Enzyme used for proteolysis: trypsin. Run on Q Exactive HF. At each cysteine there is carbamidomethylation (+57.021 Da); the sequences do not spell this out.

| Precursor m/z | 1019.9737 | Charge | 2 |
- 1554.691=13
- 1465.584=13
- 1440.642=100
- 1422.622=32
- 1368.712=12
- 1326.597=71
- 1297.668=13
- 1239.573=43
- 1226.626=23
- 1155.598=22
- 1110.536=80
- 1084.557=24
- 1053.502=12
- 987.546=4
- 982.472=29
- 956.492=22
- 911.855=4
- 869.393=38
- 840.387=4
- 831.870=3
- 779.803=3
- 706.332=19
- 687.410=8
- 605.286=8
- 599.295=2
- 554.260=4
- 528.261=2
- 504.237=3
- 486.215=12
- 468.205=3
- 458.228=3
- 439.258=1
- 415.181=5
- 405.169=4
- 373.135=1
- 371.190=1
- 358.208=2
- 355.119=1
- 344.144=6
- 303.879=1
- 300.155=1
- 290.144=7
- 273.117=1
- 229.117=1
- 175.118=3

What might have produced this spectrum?
1. AAIDDLNSEGALYTTVDDR (prob. 0.99)

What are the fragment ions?
1440.642: y13
1110.536: y10
1326.597: y12
1239.573: y11
869.393: y7
1422.622: y13-H2O
982.472: y8
706.332: y6
486.215: b5
1053.502: y9
605.286: y5
290.144: y2
344.144: internal IDD
415.181: internal AIDD
405.169: y3
175.118: y1
504.237: y4
468.205: b5-H2O
599.295: b6
371.190: b4
273.117: y2-NH3
229.117: internal ID
300.155: internal AID